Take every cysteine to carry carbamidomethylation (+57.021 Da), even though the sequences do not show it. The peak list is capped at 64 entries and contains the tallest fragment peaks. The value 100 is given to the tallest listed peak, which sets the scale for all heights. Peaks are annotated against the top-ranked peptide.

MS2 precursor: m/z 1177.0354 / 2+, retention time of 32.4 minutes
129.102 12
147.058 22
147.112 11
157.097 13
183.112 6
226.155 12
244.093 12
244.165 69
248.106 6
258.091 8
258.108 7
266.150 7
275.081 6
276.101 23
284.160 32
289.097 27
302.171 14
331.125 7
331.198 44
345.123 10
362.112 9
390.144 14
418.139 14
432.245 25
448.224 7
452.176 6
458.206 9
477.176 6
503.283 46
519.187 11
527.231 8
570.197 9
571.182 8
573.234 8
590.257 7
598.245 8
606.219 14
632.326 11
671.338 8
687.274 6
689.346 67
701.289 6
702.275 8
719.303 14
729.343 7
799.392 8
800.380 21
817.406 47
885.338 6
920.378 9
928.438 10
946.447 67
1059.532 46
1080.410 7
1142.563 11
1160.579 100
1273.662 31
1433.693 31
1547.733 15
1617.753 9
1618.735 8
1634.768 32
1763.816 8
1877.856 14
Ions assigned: none
Best hit: no confident match

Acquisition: The sample was sourced from Prevotella intermedia ATCC 25611 = DSM 20706. Recorded for this sample: strain: ATCC 25611; medium: brain-heart infusion and tryptic soy broth with hemin, vitamin K and cysteine; time: 24 h growth. Protease: trypsin. Spectrometer: Orbitrap Fusion Lumos.